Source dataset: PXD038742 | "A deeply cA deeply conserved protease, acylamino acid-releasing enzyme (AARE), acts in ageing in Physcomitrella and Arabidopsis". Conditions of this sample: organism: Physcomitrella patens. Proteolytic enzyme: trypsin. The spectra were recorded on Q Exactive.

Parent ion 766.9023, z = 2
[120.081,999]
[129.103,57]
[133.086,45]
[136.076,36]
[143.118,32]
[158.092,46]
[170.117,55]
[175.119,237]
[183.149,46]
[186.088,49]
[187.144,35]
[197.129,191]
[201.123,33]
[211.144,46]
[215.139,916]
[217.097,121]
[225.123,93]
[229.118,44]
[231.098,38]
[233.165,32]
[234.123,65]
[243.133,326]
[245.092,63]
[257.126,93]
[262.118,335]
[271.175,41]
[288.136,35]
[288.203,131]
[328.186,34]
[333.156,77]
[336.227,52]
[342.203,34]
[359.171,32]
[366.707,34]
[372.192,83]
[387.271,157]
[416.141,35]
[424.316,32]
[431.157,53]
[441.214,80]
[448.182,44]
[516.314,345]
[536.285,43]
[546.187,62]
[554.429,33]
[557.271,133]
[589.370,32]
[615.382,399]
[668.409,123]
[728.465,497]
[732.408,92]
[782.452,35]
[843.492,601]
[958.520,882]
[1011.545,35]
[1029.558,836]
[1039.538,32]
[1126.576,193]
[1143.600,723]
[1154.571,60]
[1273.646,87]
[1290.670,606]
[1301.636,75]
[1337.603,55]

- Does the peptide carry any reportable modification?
  None.

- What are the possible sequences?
  EIFNADDLVEVLR
How sure: 99%
Not ruled out: none found

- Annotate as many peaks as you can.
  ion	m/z
y1	175.12
y2	288.20
y3	387.27
y4	516.31
y5	615.38
y6	728.47
y7	843.49
y8	958.52
y9	1029.56
y10	1143.60
y11	1290.67
b2	243.13
y1-NH3	158.09
y2-NH3	271.18
y9-H2O	1011.55
y10-NH3	1126.58
y11-NH3	1273.65
b2-H2O	225.12
b3-H2O	372.19
b5-H2O	557.27
a2	215.14
int. NA	186.09
int. DL-CO	201.12
int. DL	229.12
int. FN-CO	234.12
int. FN	262.12
int. DLV	328.19
int. FNA	333.16
int. LVE	342.20
int. NADD	416.14
int. FNAD	448.18
imm(F)	120.08